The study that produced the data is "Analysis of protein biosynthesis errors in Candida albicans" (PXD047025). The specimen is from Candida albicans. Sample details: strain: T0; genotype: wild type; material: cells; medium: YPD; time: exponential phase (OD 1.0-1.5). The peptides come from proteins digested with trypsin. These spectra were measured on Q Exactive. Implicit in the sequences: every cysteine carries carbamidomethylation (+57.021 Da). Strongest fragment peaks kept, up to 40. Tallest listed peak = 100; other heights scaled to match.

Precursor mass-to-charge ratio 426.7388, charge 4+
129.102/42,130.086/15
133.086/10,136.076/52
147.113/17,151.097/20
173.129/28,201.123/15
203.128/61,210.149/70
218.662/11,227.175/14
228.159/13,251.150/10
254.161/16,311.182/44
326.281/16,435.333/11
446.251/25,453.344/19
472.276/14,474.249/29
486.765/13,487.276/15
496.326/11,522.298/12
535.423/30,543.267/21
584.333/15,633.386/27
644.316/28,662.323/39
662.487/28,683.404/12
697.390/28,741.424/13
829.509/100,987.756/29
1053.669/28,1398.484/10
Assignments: 147.113 (y1+ +K), 496.326 (y4+ +HLV), 633.386 (y5+ +H), 829.509 (y7+ +PV), 472.276 (y8++ +N), 697.390 (y12++), 254.161 (b2+ +RP), 311.182 (b3+ +G), 474.249 (b4+ +Y), 662.323 (b6+ +ST), 129.102 (y1-H2O+), 130.086 (y1-NH3+), 543.267 (b5-H2O+), 644.316 (b6-H2O+), 446.251 (a4+), 173.129 (int(TV-CO)), 201.123 (int(TV)), 251.150 (int(HL)), 487.276 (int(VHHL)), 584.333 (int(PVHHL)), 683.404 (int(PVHHLV)), 136.076 (Y immonium)
Match: RPGYSTVNPVHHLVK, 0.99
Modifications: none
Molecular formula: C77H122N24O20
Monoisotopic mass: 1702.9267 Da
Mass error: -0.4 ppm
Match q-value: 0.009
Protein: Large ribosomal subunit protein uL5m (CAALFM_C207680WA, A0A1D8PHY2)
Organism: Candida albicans
Precursor neutral mass: 1702.926 Da
Stretches of unproven order: R1-P2, S5-T6, P9-V10, H12-V14